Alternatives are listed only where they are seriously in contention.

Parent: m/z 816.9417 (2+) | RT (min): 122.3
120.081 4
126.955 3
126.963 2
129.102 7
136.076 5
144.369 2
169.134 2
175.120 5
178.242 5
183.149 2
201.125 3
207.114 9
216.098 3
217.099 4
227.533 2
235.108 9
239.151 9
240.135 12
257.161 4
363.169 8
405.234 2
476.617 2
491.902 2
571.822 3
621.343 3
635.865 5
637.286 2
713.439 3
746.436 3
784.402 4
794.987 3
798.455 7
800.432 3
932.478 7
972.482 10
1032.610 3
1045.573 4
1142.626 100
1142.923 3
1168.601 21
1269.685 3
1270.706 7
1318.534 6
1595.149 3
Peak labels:
ion	m/z
imm(Y)	136.076
y1	175.120
a2	207.114
b2-H2O	217.099
b2	235.108
y2-NH3	257.161
b3	363.169
y3	405.234
y10 2+	571.822
y11 2+	635.865
y6	746.436
y7-NH3	800.432
y8	932.478
y9	1045.573
y10	1142.626
y11	1270.706
Ranked matches:
  YAQKPIDAVIEMVR (99%)
Modified residues: none | Theoretical neutral mass: 1631.8705 Da | Error: -1.0 ppm | Cleavages seen: 8 of 13 | Protein: Staphylococcal nuclease domain-containing protein 1 (tsn-1, Q19328) | Protein positions: 190-203 | Precursor neutral mass: 1631.869 Da | Order not shown by the fragments: Y1-A2, D7-A8, V9-E11, M12-V13

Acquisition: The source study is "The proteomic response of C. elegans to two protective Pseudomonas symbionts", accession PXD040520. Taxon: Caenorhabditis elegans. Recorded for this sample: material: whole body; genotype: wild type; treatment: Pseudomonas lurida MYb11; time: 12 h post L4 (young adult); medium: peptone-free medium plates. The protein sample was treated with trypsin for digestion. Which instrument and fragmentation? Orbitrap Fusion Lumos and HCD.